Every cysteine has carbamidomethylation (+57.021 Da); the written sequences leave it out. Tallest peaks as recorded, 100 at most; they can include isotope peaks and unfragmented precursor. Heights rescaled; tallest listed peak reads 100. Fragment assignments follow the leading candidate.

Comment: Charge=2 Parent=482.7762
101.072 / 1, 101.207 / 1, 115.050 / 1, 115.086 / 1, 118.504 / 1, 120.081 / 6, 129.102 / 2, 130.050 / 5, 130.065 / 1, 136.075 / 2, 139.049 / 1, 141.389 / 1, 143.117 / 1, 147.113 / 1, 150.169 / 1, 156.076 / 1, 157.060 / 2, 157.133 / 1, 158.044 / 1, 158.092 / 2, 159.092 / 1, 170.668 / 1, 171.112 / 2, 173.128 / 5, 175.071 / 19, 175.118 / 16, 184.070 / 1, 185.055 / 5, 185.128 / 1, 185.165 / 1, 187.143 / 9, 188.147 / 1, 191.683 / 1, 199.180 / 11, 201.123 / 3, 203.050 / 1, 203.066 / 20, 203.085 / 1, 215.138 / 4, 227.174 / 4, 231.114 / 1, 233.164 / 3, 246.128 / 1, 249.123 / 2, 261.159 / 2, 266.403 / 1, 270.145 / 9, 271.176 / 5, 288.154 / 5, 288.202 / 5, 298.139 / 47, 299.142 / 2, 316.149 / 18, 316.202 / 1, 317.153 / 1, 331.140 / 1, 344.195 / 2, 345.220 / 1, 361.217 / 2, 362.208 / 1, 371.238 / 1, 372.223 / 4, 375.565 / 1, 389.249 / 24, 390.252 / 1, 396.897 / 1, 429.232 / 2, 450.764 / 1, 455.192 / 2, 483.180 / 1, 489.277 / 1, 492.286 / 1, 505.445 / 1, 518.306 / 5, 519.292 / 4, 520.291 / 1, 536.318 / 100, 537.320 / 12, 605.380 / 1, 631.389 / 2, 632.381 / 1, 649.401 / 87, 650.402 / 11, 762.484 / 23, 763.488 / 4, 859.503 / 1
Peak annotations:
- y1, 175.12
- y2, 288.20
- y3, 389.25
- y4, 536.32
- y5, 649.40
- y6, 762.48
- b2, 203.07
- b3, 316.15
- b4, 429.23
- y1-NH3, 158.09
- y2-NH3, 271.18
- y3-H2O, 371.24
- y3-NH3, 372.22
- y4-H2O, 518.31
- y4-NH3, 519.29
- y5-H2O, 631.39
- y5-NH3, 632.38
- y5-H2O++, 316.20
- b2-H2O, 185.06
- b3-H2O, 298.14
- a2, 175.07
- a3, 288.15
- int(SL-CO), 173.13
- int(TI-CO), 187.14
- int(LL-CO), 199.18
- int(SL), 201.12
- int(TI), 215.14
- int(LL), 227.17
- int(LF-CO), 233.16
- int(FT), 249.12
- int(LF), 261.16
- int(LFT-H2O), 344.20
- int(LFT), 362.21
- Imm-F, 120.08
- int(TI-CO) isotope, 188.15
- b3-H2O isotope, 299.14
- b3 isotope, 317.15
- y3 isotope, 390.25
- y4-NH3 isotope, 520.29
- y4 isotope, 537.32
- y5 isotope, 650.40
- y6 isotope, 763.49
ID: DSLLFTIR
Conf.: 99%
Modifications: none | Formula: C44H73N11O13 | Monoisotopic mass: 963.5389 Da | Error: -1.1 ppm | Share of listed intensity explained: 89% | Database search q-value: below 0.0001 | Observed mass: 963.538 Da

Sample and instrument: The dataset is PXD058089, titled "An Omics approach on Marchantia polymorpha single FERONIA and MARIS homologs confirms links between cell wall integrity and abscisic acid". Organism of origin: Marchantia polymorpha. Recorded for this sample: run type: fraction series; material: thallus with rhizoids; pooled conditions: Tak-1, Tak-2, Mpfer-1, Mpmri-1; extract: strong cation exchange fractionation; fraction: SCX fraction 8. The protease here was trypsin. Fragment spectra were generated by HCD and measured on Q Exactive Plus.